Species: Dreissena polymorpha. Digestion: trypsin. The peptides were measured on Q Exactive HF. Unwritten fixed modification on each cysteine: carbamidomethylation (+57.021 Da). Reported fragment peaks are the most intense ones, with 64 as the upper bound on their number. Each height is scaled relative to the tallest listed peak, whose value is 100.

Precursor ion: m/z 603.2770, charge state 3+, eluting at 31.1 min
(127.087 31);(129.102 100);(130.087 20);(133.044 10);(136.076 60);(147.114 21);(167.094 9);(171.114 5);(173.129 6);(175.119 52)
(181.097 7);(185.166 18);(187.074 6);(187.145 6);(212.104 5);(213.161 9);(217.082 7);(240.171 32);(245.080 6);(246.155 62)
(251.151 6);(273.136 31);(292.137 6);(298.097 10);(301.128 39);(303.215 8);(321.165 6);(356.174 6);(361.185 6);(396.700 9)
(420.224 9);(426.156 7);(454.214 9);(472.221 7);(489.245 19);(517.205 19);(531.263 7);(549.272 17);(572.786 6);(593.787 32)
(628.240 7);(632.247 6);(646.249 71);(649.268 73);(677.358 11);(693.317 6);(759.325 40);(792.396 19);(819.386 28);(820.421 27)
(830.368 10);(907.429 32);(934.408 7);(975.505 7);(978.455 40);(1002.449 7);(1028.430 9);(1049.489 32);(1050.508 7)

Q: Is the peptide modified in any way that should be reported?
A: No reportable modification.

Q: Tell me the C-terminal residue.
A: That is lysine (K).

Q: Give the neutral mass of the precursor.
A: Taking the proton mass 1.00728 off the m/z and then multiplying by 3 gives 1806.809 Da.

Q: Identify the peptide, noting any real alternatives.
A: HYTDELAADDKECIK [secure]

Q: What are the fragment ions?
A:
y1-H2O: 129.102
y1-NH3: 130.087
imm C(cam): 133.044
imm Y: 136.076
y1: 147.114
internal AD: 187.074
internal TD: 217.082
a2: 273.136
b2: 301.128
y6++: 396.700
y3: 420.224
y7++: 454.214
b4: 517.205
y4-H2O: 531.263
y4: 549.272
y10-H2O++: 572.786
b5-H2O: 628.240
b5: 646.249
y5: 677.358
b6: 759.325
y6: 792.396
b7: 830.368
y7: 907.429
y8: 978.455
y9: 1049.489

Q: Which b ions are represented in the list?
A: b2, b4, b5, b6 and b7.

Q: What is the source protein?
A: Proteasome subunit alpha type (DPMN_070505, A0A9D3Z5F4), residues 175 to 189.

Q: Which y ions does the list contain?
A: y1, y3, y4, y5, y6, y7, y8 and y9.